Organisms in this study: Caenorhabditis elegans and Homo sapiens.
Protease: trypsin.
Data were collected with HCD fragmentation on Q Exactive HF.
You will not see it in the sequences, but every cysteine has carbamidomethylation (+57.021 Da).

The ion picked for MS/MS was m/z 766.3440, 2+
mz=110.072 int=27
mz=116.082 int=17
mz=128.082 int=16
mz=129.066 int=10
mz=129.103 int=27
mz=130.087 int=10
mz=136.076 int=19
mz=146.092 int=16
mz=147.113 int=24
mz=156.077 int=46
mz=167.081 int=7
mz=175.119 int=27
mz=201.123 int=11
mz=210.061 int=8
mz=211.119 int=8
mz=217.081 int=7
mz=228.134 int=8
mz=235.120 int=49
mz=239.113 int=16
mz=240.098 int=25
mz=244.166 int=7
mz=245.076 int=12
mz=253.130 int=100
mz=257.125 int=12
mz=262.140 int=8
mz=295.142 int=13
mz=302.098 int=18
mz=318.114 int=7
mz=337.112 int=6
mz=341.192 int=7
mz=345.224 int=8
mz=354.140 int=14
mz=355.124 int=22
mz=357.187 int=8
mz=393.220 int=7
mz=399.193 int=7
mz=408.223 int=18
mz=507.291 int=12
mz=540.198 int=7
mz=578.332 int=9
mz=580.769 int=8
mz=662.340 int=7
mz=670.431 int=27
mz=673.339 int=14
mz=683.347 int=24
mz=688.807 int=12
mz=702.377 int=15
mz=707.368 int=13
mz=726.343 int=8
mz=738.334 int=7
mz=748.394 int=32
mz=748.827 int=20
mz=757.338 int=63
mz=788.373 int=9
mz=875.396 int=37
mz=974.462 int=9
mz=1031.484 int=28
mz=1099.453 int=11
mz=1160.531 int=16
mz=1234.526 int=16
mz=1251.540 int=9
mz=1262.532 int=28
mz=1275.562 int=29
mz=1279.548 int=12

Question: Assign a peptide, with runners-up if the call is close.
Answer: QQDEGVSDRTYPH
Match confidence: firm, 99%

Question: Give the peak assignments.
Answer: y1 = 156.077; y2 = 253.130; y5 = 673.339; y6 = 788.373; y7 = 875.396; y8 = 974.462; y9 = 1031.484; y10 = 1160.531; y10^2 = 580.769; y11 = 1275.562; b2 = 257.125; b11 = 1279.548; b12^2 = 688.807; y2-H2O = 235.120; b2-H2O = 239.113; b2-NH3 = 240.098; b3-H2O = 354.140; b3-NH3 = 355.124; b5-H2O = 540.198; b10-NH3 = 1099.453; b11-NH3 = 1262.532; p-H2O^2 = 757.338; int(DE-CO) = 217.081; int(DE) = 245.076; int(DEG) = 302.098; imm(H) = 110.072; imm(Y) = 136.076

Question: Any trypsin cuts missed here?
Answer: Missed sites: 1, after R9.

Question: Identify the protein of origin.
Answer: Large ribosomal subunit protein eL27 (rpl-27, P91914, Caenorhabditis elegans), residues 28 to 40.